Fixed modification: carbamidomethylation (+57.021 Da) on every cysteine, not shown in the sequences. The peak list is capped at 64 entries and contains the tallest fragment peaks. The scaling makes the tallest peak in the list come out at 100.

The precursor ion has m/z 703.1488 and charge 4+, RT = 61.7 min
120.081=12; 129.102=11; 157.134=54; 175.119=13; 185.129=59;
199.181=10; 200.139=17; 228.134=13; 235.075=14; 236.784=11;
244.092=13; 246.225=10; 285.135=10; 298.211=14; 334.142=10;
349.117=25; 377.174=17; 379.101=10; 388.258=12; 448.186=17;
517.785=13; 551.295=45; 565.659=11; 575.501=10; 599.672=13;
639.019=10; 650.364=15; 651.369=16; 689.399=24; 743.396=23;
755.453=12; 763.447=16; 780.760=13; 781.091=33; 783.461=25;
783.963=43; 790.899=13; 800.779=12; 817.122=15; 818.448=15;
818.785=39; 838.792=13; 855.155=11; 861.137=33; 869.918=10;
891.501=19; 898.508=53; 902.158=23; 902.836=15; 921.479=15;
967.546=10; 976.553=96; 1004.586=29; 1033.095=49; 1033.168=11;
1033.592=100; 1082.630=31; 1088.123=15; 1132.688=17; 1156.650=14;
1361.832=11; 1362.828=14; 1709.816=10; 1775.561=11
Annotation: F immonium (120.08); a2+ (157.13); y1+ (175.12); b2+ (185.13); int. LN-CO (200.14); int. LN (228.13); int. SM[+15.9949] (235.08); b3+ (298.21); int. SM[+15.9949]V (334.14); int. NSM[+15.9949] (349.12); int. NSM[+15.9949]V (448.19); y5+ (551.30); y15+++ (565.66); y6+ (650.36); y18+++ (651.37); y7+ (763.45); y14++ (783.46); y14++ isotope (783.96); y8+ (891.50); y16++ (898.51); y18-H2O++ (967.55); y18++ (976.55); y9+ (1004.59); y19++ (1033.10); y19++ isotope (1033.59); y20++ (1082.63); y10+ (1132.69); y12+ (1361.83); y12+ isotope (1362.83)
Top candidate: ALLNSM[+15.9949]VIGVTEGFTKKLQLVGVGYR
Estimated confidence: 99%
Modifications: oxidation on M6
Precursor mass error: +3.2 ppm
Cleavages seen: 16 of 25
Taxon: Escherichia coli
Observed mass: 2808.566 Da

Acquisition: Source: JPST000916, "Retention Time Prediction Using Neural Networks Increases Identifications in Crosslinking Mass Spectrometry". Source organism: Escherichia coli. enzyme=trypsin. For these measurements the instrument was Q Exactive.